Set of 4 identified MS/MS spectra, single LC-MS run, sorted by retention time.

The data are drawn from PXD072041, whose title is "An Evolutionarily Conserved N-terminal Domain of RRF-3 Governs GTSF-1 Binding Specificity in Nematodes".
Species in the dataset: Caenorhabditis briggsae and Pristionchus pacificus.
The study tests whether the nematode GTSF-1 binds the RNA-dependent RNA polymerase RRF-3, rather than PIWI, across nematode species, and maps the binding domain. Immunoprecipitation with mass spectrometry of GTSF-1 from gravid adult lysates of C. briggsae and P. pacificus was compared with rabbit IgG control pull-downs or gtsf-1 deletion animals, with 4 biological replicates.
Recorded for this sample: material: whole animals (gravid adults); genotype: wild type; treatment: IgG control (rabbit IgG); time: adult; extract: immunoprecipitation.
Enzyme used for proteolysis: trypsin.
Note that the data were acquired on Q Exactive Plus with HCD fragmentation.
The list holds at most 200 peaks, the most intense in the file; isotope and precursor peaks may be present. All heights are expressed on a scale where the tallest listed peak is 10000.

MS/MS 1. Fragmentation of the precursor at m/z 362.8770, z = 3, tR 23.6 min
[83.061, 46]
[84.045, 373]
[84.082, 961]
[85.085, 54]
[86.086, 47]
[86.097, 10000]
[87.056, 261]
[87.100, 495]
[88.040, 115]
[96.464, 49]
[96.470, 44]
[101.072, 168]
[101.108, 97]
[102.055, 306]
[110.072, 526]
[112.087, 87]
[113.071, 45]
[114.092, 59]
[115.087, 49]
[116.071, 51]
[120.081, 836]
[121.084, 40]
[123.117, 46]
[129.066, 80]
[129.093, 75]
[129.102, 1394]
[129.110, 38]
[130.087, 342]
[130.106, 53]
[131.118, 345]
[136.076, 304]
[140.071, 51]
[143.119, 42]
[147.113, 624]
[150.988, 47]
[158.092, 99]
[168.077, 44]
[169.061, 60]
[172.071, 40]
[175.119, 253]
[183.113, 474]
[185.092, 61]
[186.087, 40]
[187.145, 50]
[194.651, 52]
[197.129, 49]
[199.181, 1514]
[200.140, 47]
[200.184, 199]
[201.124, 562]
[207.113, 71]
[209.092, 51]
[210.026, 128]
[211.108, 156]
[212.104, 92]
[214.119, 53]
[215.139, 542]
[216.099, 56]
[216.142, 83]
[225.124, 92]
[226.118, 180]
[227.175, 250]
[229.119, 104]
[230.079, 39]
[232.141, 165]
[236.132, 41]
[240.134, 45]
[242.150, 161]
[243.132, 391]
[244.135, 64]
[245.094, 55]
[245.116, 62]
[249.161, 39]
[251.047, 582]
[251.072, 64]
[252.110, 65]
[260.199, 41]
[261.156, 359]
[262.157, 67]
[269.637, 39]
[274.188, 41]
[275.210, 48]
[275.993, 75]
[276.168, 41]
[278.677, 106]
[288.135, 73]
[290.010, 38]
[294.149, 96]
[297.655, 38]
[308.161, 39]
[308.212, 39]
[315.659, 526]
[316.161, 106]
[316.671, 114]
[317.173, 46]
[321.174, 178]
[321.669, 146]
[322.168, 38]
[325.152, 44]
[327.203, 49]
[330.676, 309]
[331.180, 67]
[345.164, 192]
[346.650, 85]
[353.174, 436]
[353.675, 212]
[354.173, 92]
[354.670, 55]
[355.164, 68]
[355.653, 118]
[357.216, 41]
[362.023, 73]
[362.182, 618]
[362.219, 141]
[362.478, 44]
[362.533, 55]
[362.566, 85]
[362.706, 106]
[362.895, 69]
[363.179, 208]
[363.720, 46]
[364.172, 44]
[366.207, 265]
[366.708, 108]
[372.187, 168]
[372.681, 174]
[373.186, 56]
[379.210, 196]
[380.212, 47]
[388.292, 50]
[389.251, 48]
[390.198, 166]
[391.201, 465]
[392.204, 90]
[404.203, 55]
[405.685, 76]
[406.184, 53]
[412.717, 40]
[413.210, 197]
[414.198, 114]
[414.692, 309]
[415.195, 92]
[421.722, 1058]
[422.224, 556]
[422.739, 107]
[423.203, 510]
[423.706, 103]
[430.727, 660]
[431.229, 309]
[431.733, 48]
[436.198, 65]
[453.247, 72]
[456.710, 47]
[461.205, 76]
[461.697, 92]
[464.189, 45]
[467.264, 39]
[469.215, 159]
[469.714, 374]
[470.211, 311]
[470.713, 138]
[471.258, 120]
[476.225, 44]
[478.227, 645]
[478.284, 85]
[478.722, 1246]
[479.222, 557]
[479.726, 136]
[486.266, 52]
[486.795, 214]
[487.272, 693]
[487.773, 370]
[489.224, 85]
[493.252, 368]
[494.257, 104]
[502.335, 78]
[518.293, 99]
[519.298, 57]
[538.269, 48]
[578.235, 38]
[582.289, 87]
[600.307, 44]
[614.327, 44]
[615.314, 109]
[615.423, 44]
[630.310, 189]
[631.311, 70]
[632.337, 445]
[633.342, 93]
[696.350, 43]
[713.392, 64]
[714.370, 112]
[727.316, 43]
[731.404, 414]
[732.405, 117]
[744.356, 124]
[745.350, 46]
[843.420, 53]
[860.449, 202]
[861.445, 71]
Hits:
- LIEVNKENK (0.99)
Calculated monoisotopic mass: 1085.6081 Da
Order not fixed by the main ion series: none
Ions assigned: immonium E-H2O = 84.045, immonium K-NH3 = 84.082, immonium K-NH3 M+1 = 85.085, immonium L/I = 86.097, immonium N = 87.056, immonium L/I M+1 = 87.100, immonium K = 101.108, immonium E = 102.055, y1-H2O = 129.102, y1-NH3 = 130.087, y1-H2O M+1 = 130.106, y1 = 147.113, a2 = 199.181, a2 M+1 = 200.184, internal EV-CO = 201.124, internal EV-H2O = 211.108, internal VN = 214.119, internal IE-CO = 215.139, internal IE-CO M+1 = 216.142, internal IE-H2O = 225.124, b2 = 227.175, internal EV = 229.119, internal IE = 243.132, internal IE M+1 = 244.135, y2 = 261.156, y2 M+1 = 262.157, y5-NH3^2+ = 308.161, y5^2+ = 316.671, y5^2+ M+1 = 317.173, y6^2+ = 366.207, y6^2+ M+1 = 366.708, y3-H2O = 372.187, y3 = 390.198, y7-H2O^2+ = 421.722, y7-H2O^2+ M+1 = 422.224, y7^2+ = 430.727, y7^2+ M+1 = 431.229, y7^2+ M+2 = 431.733, internal EVNK = 471.258, y8^2+ = 487.272, y8^2+ M+1 = 487.773, y4 = 518.293, y4 M+1 = 519.298, y5-H2O = 614.327, y5-NH3 = 615.314, y5 = 632.337, y5 M+1 = 633.342, y6-H2O = 713.392, y6 = 731.404, y6 M+1 = 732.405, y7-NH3 = 843.420, y7 = 860.449, y7 M+1 = 861.445
Looks chimeric with: IQTNHNFGR, 3+, precursor 362.85. Ions: y1 = 175.119, y2 = 232.141, b2 = 242.150, y3 = 379.210, y4 = 493.252, y5 = 630.310, y6 = 744.356

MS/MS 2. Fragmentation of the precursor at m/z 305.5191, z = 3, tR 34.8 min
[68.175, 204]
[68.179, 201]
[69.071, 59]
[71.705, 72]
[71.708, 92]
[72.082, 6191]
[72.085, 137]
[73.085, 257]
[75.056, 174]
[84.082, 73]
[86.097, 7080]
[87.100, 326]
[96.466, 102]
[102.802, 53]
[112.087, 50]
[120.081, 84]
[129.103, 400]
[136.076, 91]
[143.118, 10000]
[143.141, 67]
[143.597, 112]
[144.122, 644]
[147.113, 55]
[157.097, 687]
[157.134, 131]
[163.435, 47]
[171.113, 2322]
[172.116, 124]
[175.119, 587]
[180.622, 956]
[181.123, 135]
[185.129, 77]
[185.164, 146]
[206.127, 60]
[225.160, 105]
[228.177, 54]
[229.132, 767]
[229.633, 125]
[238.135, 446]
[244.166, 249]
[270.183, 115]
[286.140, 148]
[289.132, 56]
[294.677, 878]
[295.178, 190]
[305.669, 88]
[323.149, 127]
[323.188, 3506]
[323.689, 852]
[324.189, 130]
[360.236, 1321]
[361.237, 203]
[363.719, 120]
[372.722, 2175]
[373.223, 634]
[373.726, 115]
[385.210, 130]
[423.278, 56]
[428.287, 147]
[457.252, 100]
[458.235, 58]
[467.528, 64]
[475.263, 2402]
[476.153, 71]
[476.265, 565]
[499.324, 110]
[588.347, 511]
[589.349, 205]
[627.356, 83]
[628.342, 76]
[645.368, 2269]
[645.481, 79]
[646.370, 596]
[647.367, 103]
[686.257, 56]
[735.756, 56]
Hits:
- GLVGIDGKR (0.99)
Calculated monoisotopic mass: 913.5345 Da
Order not fixed by the main ion series: G1-L2, G7-K8
Ions assigned: immonium V = 72.082, immonium V M+1 = 73.085, immonium K-NH3 = 84.082, immonium L/I = 86.097, immonium L/I M+1 = 87.100, immonium R-NH3 = 112.087, internal VG-CO = 129.103, a2 = 143.118, y2-NH3^2+ = 143.597, a2 M+1 = 144.122, internal VG = 157.097, b2 = 171.113, b2 M+1 = 172.116, y1 = 175.119, y3^2+ = 180.622, y3^2+ M+1 = 181.123, y4-H2O^2+ = 229.132, y4-H2O^2+ M+1 = 229.633, y4^2+ = 238.135, b3 = 270.183, internal GID = 286.140, y5^2+ = 294.677, y5^2+ M+1 = 295.178, y6^2+ = 323.188, y6^2+ M+1 = 323.689, y6^2+ M+2 = 324.189, y3 = 360.236, y3 M+1 = 361.237, y7-H2O^2+ = 363.719, y7^2+ = 372.722, y7^2+ M+1 = 373.223, y7^2+ M+2 = 373.726, internal VGID = 385.210, y4-H2O = 457.252, y4-NH3 = 458.235, y4 = 475.263, y4 M+1 = 476.265, y5 = 588.347, y5 M+1 = 589.349, y6-H2O = 627.356, y6-NH3 = 628.342, y6 = 645.368, y6 M+1 = 646.370, y6 M+2 = 647.367

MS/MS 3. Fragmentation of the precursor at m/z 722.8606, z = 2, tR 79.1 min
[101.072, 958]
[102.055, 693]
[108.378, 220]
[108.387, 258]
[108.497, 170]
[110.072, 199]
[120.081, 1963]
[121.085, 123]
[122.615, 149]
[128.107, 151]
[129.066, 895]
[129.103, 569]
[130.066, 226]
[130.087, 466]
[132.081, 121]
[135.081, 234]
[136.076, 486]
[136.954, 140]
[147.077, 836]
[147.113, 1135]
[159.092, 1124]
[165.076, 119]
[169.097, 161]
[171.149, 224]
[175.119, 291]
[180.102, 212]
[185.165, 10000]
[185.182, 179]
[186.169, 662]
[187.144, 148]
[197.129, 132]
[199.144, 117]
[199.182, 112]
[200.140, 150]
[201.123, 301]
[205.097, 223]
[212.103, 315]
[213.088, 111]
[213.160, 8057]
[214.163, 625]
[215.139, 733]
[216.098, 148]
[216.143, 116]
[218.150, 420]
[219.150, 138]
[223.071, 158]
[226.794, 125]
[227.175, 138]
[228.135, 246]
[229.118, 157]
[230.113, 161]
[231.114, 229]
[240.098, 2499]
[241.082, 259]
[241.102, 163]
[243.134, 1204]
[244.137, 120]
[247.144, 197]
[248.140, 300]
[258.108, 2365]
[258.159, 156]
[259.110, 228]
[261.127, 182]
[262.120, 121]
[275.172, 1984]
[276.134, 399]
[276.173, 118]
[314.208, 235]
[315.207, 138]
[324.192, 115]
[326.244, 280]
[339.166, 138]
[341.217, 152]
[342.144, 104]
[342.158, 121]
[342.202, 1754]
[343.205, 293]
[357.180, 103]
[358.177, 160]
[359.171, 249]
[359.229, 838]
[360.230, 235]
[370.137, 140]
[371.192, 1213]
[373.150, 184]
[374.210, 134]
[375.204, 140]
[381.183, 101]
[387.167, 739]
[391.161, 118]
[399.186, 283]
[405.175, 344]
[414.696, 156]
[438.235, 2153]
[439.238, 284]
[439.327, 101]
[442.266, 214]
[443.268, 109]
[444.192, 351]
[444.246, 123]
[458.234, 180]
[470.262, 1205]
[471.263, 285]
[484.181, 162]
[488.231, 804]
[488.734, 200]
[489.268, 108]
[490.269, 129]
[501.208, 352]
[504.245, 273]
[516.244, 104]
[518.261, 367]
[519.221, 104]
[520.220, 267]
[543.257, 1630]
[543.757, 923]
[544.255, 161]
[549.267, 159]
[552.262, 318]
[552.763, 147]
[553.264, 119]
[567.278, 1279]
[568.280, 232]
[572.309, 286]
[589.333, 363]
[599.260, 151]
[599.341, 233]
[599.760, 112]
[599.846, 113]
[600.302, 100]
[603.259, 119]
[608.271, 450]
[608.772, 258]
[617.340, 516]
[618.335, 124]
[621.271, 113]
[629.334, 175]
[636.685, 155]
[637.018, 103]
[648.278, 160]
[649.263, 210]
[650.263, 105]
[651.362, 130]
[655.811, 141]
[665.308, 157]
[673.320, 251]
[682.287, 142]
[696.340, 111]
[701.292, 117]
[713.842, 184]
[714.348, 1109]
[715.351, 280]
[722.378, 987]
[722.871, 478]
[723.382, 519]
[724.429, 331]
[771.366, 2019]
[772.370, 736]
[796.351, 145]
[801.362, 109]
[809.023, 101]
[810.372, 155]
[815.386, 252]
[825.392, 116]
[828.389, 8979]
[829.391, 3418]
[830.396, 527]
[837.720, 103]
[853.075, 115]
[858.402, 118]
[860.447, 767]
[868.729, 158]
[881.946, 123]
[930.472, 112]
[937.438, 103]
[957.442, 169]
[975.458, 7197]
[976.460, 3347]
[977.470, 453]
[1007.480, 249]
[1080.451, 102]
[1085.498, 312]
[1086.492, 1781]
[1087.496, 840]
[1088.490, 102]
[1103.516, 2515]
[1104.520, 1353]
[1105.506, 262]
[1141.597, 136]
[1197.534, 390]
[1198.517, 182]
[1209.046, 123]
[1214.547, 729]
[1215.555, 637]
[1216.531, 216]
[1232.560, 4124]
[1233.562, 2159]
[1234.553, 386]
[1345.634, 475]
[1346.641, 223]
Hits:
- VLEQFGGFEYGAK (0.99)
Calculated monoisotopic mass: 1443.7034 Da
Order not fixed by the main ion series: none
Ions assigned: immonium Q = 101.072, immonium E = 102.055, immonium F = 120.081, immonium F M+1 = 121.085, internal GA = 129.066, y1-H2O = 129.103, y1-NH3 = 130.087, immonium Y = 136.076, y1 = 147.113, a2 = 185.165, a2 M+1 = 186.169, y2-H2O = 200.140, y2-NH3 = 201.123, internal FG = 205.097, b2 = 213.160, b2 M+1 = 214.163, internal LE-CO = 215.139, internal LE-CO M+1 = 216.143, y2 = 218.150, internal EQ-CO = 230.113, internal EQ-H2O = 240.098, internal EQ-H2O M+1 = 241.102, internal LE = 243.134, internal LE M+1 = 244.137, internal QF-CO = 248.140, internal EQ = 258.108, internal EQ M+1 = 259.110, internal FGG = 262.120, y3 = 275.172, internal QF = 276.134, y3 M+1 = 276.173, a3 = 314.208, b3-H2O = 324.192, b3 = 342.202, b3 M+1 = 343.205, internal LEQ = 371.192, internal EQF-H2O = 387.167, internal GGFE = 391.161, internal EQF = 405.175, y8^2+ = 414.696, y4 = 438.235, y4 M+1 = 439.238, a4 = 442.266, a4 M+1 = 443.268, b4 = 470.262, b4 M+1 = 471.263, y9^2+ = 488.231, y9^2+ M+1 = 488.734, internal LEQF = 518.261, y10-H2O^2+ = 543.257, y10-H2O^2+ M+1 = 543.757, y10-H2O^2+ M+2 = 544.255, y5-H2O = 549.267, y10^2+ = 552.262, y10^2+ M+1 = 552.763, y10^2+ M+2 = 553.264, y5 = 567.278, y5 M+1 = 568.280, b5-NH3 = 600.302, y11-NH3^2+ = 608.271, y11-NH3^2+ M+1 = 608.772, y12^2+ = 673.320, y6-H2O = 696.340, y6 = 714.348, y6 M+1 = 715.351, y7 = 771.366, y7 M+1 = 772.370, y8-H2O = 810.372, y8 = 828.389, y8 M+1 = 829.391, y8 M+2 = 830.396, y9-H2O = 957.442, y9 = 975.458, y9 M+1 = 976.460, y9 M+2 = 977.470, b9 = 1007.480, y10-H2O = 1085.498, y10-NH3 = 1086.492, y10-NH3 M+1 = 1087.496, y10-NH3 M+2 = 1088.490, y10 = 1103.516, y10 M+1 = 1104.520, y11-H2O = 1214.547, y11-H2O M+1 = 1215.555, y11 = 1232.560, y11 M+1 = 1233.562, y12 = 1345.634, y12 M+1 = 1346.641

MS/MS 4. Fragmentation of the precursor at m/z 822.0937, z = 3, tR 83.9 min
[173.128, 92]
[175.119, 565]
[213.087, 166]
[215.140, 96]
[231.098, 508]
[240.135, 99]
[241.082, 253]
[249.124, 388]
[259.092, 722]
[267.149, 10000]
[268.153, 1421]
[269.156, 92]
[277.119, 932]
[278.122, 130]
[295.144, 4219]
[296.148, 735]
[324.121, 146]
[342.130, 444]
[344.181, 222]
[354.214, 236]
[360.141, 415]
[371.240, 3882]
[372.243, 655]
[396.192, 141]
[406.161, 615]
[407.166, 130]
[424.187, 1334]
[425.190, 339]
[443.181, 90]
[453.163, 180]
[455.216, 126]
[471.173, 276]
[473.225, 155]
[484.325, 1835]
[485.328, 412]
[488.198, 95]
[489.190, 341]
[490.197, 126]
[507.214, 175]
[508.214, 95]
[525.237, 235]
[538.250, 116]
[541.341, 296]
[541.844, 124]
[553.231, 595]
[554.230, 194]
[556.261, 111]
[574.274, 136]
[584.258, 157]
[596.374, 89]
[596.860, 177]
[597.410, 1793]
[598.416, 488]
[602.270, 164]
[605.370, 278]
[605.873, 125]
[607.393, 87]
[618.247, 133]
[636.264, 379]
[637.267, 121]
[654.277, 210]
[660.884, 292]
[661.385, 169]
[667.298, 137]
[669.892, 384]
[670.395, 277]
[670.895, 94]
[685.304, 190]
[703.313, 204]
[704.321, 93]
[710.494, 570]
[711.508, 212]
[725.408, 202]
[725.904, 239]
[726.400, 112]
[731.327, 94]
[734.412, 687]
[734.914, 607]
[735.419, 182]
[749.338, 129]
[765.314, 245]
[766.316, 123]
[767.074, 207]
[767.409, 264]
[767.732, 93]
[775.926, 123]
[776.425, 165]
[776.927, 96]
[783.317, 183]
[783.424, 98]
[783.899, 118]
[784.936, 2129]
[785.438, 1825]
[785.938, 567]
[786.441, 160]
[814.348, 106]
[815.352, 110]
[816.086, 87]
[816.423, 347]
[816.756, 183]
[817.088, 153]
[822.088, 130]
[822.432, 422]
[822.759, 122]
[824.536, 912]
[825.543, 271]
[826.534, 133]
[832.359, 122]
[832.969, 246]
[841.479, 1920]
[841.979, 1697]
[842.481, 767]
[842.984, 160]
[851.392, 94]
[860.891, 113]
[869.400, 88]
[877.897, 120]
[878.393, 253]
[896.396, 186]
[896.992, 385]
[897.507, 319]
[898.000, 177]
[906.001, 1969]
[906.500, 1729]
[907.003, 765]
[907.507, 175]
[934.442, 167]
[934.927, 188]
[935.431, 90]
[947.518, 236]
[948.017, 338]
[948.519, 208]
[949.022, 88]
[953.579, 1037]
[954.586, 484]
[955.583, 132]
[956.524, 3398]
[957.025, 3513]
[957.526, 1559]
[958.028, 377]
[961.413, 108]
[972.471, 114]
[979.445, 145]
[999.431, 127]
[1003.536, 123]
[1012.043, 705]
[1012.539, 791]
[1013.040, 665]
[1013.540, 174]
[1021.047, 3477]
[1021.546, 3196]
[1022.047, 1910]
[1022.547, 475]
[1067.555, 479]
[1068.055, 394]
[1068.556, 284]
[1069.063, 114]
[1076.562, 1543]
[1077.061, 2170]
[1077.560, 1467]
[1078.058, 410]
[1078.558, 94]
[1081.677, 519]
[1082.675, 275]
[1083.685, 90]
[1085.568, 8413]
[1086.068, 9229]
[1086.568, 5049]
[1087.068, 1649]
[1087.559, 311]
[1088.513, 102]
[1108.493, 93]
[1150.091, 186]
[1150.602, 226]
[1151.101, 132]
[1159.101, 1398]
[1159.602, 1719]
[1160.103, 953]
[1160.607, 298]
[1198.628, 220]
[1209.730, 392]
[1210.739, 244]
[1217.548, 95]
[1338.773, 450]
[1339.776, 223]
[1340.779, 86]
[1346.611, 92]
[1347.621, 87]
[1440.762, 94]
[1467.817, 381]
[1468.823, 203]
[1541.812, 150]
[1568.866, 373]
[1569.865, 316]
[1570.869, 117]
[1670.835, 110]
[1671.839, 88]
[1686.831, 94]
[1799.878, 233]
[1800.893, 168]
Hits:
- FFEETELTEEQKENLLLPVR (0.99)
Calculated monoisotopic mass: 2463.2533 Da
Order not fixed by the main ion series: P18-V19
Ions assigned: y1 = 175.119, internal ET-H2O = 213.087, internal LT = 215.140, internal ET = 231.098, internal EE-H2O = 241.082, internal FE-CO = 249.124, internal EE = 259.092, a2 = 267.149, a2 M+1 = 268.153, a2 M+2 = 269.156, internal FE = 277.119, internal FE M+1 = 278.122, b2 = 295.144, b2 M+1 = 296.148, internal EET-H2O = 342.130, internal TEL = 344.181, y3-NH3 = 354.214, internal EET = 360.141, y3 = 371.240, y3 M+1 = 372.243, a3 = 396.192, internal FEE = 406.161, internal FEE M+1 = 407.166, b3 = 424.187, b3 M+1 = 425.190, internal ETEL = 473.225, y4 = 484.325, y4 M+1 = 485.328, internal TEEQ = 488.198, a4 = 525.237, y9^2+ = 541.341, y9^2+ M+1 = 541.844, b4 = 553.231, b4 M+1 = 554.230, y10-NH3^2+ = 596.860, y5 = 597.410, y5 M+1 = 598.416, y10^2+ = 605.370, y10^2+ M+1 = 605.873, b5-H2O = 636.264, b5-H2O M+1 = 637.267, b5 = 654.277, y11-H2O^2+ = 660.884, y11-H2O^2+ M+1 = 661.385, y11^2+ = 669.892, y11^2+ M+1 = 670.395, y11^2+ M+2 = 670.895, y6 = 710.494, y12-H2O^2+ = 725.408, y12-NH3^2+ = 725.904, y12-NH3^2+ M+1 = 726.400, y12^2+ = 734.412, y12^2+ M+1 = 734.914, y12^2+ M+2 = 735.419, b6-H2O = 765.314, b6-H2O M+1 = 766.316, y13-H2O^2+ = 775.926, y13-NH3^2+ = 776.425, y13-NH3^2+ M+1 = 776.927, b6 = 783.317, y13^2+ = 784.936, y13^2+ M+1 = 785.438, y13^2+ M+2 = 785.938, y13^2+ M+3 = 786.441, parent-H2O^3+ = 816.086, parent-NH3^3+ = 816.423, parent-NH3^3+ M+1 = 816.756, parent-NH3^3+ M+2 = 817.088, parent^3+ = 822.088, y7 = 824.536, y7 M+1 = 825.543, y14-NH3^2+ = 832.969, y14^2+ = 841.479, y14^2+ M+1 = 841.979, y14^2+ M+2 = 842.481, y14^2+ M+3 = 842.984, b14^2+ = 877.897, b7-H2O = 878.393, y15-H2O^2+ = 896.992, y15^2+ = 906.001, y15^2+ M+1 = 906.500, y15^2+ M+2 = 907.003, y15^2+ M+3 = 907.507, b15^2+ = 934.442, y16-H2O^2+ = 947.518, y16-NH3^2+ = 948.017, y16-NH3^2+ M+1 = 948.519, y16-NH3^2+ M+2 = 949.022, y8 = 953.579, y8 M+1 = 954.586, y8 M+2 = 955.583, y16^2+ = 956.524, y16^2+ M+1 = 957.025, y16^2+ M+2 = 957.526, y16^2+ M+3 = 958.028, b8-H2O = 979.445, y17-H2O^2+ = 1012.043, y17-H2O^2+ M+1 = 1012.539, y17-H2O^2+ M+2 = 1013.040, y17-H2O^2+ M+3 = 1013.540, y17^2+ = 1021.047, y17^2+ M+1 = 1021.546, y17^2+ M+2 = 1022.047, y17^2+ M+3 = 1022.547, y18-H2O^2+ = 1076.562, y18-H2O^2+ M+1 = 1077.061, y18-H2O^2+ M+2 = 1077.560, y18-H2O^2+ M+3 = 1078.058, y9 = 1081.677, y9 M+1 = 1082.675, y9 M+2 = 1083.685, y18^2+ = 1085.568, y18^2+ M+1 = 1086.068, y18^2+ M+2 = 1086.568, y18^2+ M+3 = 1087.068, b9-H2O = 1108.493, y19-H2O^2+ = 1150.091, y19-H2O^2+ M+1 = 1150.602, y19-H2O^2+ M+2 = 1151.101, y19^2+ = 1159.101, y19^2+ M+1 = 1159.602, y19^2+ M+2 = 1160.103, y19^2+ M+3 = 1160.607, y10 = 1209.730, y10 M+1 = 1210.739, y11 = 1338.773, y11 M+1 = 1339.776, y11 M+2 = 1340.779, y12 = 1467.817, y12 M+1 = 1468.823, y13 = 1568.866, y13 M+1 = 1569.865, y13 M+2 = 1570.869